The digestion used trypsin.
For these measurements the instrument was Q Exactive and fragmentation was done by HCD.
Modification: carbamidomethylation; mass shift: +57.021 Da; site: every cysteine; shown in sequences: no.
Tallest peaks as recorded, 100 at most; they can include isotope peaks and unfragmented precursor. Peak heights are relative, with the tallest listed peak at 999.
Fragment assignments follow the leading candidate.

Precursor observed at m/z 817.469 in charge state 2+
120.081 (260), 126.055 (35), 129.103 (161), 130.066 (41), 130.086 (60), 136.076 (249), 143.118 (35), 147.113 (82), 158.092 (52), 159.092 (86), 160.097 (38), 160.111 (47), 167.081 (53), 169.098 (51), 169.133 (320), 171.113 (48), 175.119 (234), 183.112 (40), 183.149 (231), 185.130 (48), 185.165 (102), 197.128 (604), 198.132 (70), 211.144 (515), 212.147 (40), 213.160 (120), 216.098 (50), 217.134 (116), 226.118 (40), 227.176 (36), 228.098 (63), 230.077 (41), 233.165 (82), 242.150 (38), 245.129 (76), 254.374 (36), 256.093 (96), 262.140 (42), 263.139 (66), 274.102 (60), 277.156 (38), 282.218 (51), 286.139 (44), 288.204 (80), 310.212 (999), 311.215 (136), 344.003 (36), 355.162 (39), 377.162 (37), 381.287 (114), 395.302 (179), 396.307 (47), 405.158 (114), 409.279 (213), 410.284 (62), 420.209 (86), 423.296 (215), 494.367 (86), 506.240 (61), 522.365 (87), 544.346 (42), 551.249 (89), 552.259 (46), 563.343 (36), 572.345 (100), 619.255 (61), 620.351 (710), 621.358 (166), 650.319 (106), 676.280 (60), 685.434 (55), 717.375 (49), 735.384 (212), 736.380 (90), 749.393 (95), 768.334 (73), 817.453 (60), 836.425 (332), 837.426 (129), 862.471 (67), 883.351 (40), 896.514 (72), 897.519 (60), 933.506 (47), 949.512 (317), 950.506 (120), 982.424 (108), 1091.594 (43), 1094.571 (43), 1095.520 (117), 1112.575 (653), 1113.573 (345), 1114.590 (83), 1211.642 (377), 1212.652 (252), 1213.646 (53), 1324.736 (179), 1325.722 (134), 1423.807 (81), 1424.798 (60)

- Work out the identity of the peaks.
  175.119: y(1) +R; 288.204: y(2) +I; 620.351: y(5) +GFQ; 735.384: y(6) +N[Deamidated]; 836.425: y(7) +T; 949.512: y(8) +L; 1112.575: y(9) +Y; 1211.642: y(10) +V; 1324.736: y(11) +I; 1423.807: y(12) +V; 211.144: b(2) +IP; 310.212: b(3) +V; 423.296: b(4) +I; 522.365: b(5) +V; 685.434: b(6) +Y; 158.092: y(1)-NH3; 1094.571: y(9)-H2O; 183.149: a(2); 282.218: a(3); 395.302: a(4); 494.367: a(5); 169.133: int(PV-CO); 185.165: int(VI-CO); 197.128: int(PV); 213.160: int(VI); 242.150: int(QI); 256.093: int(TN[Deamidated]G-H2O); 263.139: int(VY); 274.102: int(TN[Deamidated]G); 277.156: int(YL); 409.279: int(PVIV); 572.345: int(PVIVY); 120.081: immonium F; 136.076: immonium Y; 198.132: int(PV) isotope; 212.147: b(2) isotope; 311.215: b(3) isotope; 396.307: a(4) isotope; 410.284: int(PVIV) isotope; 621.358: y(5) isotope; 837.426: y(7) isotope; 1113.573: y(9) isotope; 1212.652: y(10) isotope; 1213.646: y(10) 2nd isotope; 1424.798: y(12) isotope

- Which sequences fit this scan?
  IPVIVYLTN[Deamidated]GFQIR
Probability correct: 99%

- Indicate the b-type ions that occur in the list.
  b2, b3, b4, b5 and b6.

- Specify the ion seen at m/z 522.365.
  For m/z 522.365, the assignment is b(5): the first 5 residues (IPVIV), charge 1+.

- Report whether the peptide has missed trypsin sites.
  Zero missed sites.

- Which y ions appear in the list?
  y1, y2, y5, y6, y7, y8, y9, y10, y11 and y12.